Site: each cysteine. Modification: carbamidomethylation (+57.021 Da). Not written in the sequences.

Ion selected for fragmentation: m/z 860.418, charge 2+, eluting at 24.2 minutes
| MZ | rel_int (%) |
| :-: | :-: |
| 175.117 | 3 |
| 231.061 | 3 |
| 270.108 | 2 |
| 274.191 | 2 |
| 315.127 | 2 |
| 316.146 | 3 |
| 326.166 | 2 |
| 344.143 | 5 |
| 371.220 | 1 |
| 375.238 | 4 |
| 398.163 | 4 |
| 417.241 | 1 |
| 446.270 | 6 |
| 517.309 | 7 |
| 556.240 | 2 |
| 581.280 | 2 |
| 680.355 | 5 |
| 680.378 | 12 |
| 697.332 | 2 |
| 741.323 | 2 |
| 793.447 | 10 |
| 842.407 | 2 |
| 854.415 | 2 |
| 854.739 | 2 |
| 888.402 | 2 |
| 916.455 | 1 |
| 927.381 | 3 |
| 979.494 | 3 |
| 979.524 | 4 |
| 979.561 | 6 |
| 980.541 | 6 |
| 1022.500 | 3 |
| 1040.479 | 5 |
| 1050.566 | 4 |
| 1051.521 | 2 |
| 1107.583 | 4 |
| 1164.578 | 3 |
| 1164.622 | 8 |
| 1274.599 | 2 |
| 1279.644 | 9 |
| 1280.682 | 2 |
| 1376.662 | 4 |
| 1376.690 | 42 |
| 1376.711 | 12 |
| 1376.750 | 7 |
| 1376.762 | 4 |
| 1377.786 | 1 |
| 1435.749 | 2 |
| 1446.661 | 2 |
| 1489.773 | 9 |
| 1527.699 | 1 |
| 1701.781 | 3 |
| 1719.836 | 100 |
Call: DDLPDGGAWLYAATVR [99%]
Backbone bonds with an ion: 14 of 15
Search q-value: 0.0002
Residues the ladder does not order: none
Ion assignments:
1719.836: precursor+
1376.690: y13+
680.378: y6+
793.447: y7+
1489.773: y14+
1279.644: y12+
1164.622: y11+
517.309: y5+
446.270: y4+
344.143: b3+
680.355: y13-NH3++
1040.479: b10+
375.238: y3+
1050.566: y9+
1107.583: y10+
398.163: internal PDGGA
979.524: y8+
175.117: y1+
231.061: b2+
316.146: a3+
927.381: b9+
326.166: internal DLP
741.323: b8+
270.108: internal PDG
274.191: y2+
556.240: b5+
1274.599: b12+
1446.661: b14+
1527.699: b15-H2O+

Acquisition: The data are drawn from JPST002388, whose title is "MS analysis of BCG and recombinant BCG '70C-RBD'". The sample: organism: Mycobacterium bovis BCG; medium: Sauton medium; extract: SDS-PAGE gel band, in-gel trypsin digest. Enzyme used for proteolysis: trypsin. Acquisition was done on TripleTOF 5600.